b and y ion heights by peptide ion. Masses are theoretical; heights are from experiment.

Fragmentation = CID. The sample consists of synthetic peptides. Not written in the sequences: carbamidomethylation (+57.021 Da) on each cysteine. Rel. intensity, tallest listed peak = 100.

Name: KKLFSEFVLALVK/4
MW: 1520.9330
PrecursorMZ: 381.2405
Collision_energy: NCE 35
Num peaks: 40
124.099 1 b3+++
129.102 4 b2++
147.113 3 y1
180.136 3 y3++
202.132 1 b5+++
215.655 10 y4++
245.146 1 b6+++
246.181 8 y2
257.197 1 b2
259.178 1 b4++
272.197 25 y5++
294.169 1 b7+++
302.694 3 b5++
321.731 1 y6++
327.192 5 b8+++
359.265 29 y3
364.887 23 b9+++
367.216 5 b6++
370.281 2 b3
388.566 4 b10+++
395.265 1 y7++
426.260 5 b11+++
430.302 59 y4
440.750 43 b7++
459.283 1 b12+++
490.284 100 b8++
503.303 1 y9++
517.350 1 b4
543.386 30 y5
546.826 55 b9++
582.345 19 b10++
604.382 1 b5
633.379 1 y11++
638.887 1 b11++
642.455 1 y6
688.421 1 b12++
697.426 1 y12++
733.424 1 b6
880.493 1 b7
979.561 1 b8

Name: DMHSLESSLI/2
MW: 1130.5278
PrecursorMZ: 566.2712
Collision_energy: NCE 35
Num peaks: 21
245.186 5 y2
247.075 1 b2
332.218 2 y3
357.150 1 b6++
384.134 1 b3
400.666 1 b7++
419.250 5 y4
443.237 1 y8++
444.182 7 b8++
471.166 1 b4
500.724 100 b9++
508.758 2 y9++
548.293 20 y5
584.250 3 b5
713.292 11 b6
748.409 1 y7
800.324 6 b7
885.468 1 y8
887.356 19 b8
1000.440 26 b9
1016.508 1 y9

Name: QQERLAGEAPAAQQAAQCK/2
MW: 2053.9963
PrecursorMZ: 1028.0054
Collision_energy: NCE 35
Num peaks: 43
307.143 12 y2
386.167 4 b3
435.202 4 y3
488.237 1 y9++
506.239 19 y4
542.268 8 b4
576.294 4 b11++
577.276 22 y5
611.812 2 b12++
655.352 5 b5
675.842 1 b13++
700.833 1 y14++
705.335 14 y6
726.389 22 b6
757.375 4 y15++
775.390 4 b15++
783.411 10 b7
810.908 3 b16++
833.393 19 y7
874.937 7 b17++
899.947 7 y17++
904.431 28 y8
912.453 54 b8
963.976 23 y18++
975.468 11 y9
983.490 81 b9
1072.520 100 y10
1080.543 3 b10
1143.557 84 y11
1151.580 15 b11
1222.617 21 b12
1272.600 4 y12
1329.622 29 y13
1350.676 18 b13
1400.659 11 y14
1478.735 21 b14
1513.743 8 y15
1549.772 10 b15
1620.809 12 b16
1669.844 1 y16
1748.867 13 b17
1908.898 1 b18
1926.945 1 y18

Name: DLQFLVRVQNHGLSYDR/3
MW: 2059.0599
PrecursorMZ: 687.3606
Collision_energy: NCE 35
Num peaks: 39
227.108 1 y3++
229.118 6 b2
290.146 1 y2
327.166 1 y5++
357.177 14 b3
424.206 10 y7++
436.753 4 b7++
453.209 3 y3
481.228 5 y8++
486.287 7 b8++
504.245 11 b4
540.241 13 y4
545.257 6 y9++
550.317 7 b9++
594.791 7 y10++
607.338 6 b10++
617.329 12 b5
653.325 18 y5
672.842 33 y11++
675.867 65 b11++
704.378 10 b12++
710.347 35 y6
716.398 5 b6
722.376 47 y12++
760.920 6 b13++
778.918 55 y13++
804.436 20 b14++
847.406 7 y7
852.452 100 y14++
872.499 7 b7
885.968 63 b15++
961.449 8 y8
971.567 6 b8
1089.507 2 y9
1099.626 5 b9
1188.576 1 y10
1213.669 6 b10
1350.728 1 b11
1443.745 1 y12

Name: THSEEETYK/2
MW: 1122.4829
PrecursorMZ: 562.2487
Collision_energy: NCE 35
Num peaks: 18
228.098 1 b4++
239.114 39 b2
270.637 1 y4++
292.619 1 b5++
310.176 3 y2
326.146 3 b3
411.224 6 y3
443.195 1 y7++
455.188 6 b4
489.196 1 b8++
511.725 21 y8++
540.266 47 y4
669.309 8 y5
713.274 11 b6
798.352 10 y6
814.321 5 b7
885.384 100 y7
977.385 5 b8

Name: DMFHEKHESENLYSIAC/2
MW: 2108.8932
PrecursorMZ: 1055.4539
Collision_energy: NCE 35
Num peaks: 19
363.170 6 y3
394.143 2 b3
450.202 20 y4
531.202 27 b4
571.240 2 b9++
613.265 23 y5
635.761 8 b10++
660.245 64 b5
692.783 8 b11++
725.835 12 y12++
726.349 12 y6
788.340 35 b6
790.357 22 y13++
858.886 25 y14++
925.398 9 b7
932.420 100 y15++
969.435 28 y8
997.940 10 y16++
1056.467 3 y9

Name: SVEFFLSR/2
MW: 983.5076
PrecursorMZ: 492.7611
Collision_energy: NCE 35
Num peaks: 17
175.119 3 y1
187.108 24 b2
261.655 1 y4++
262.151 18 y2
316.150 12 b3
335.190 1 y5++
375.235 14 y3
399.711 10 y6++
449.245 2 y7++
463.219 11 b4
522.303 23 y4
610.287 5 b5
669.372 38 y5
723.371 8 b6
798.414 100 y6
810.403 5 b7
897.483 1 y7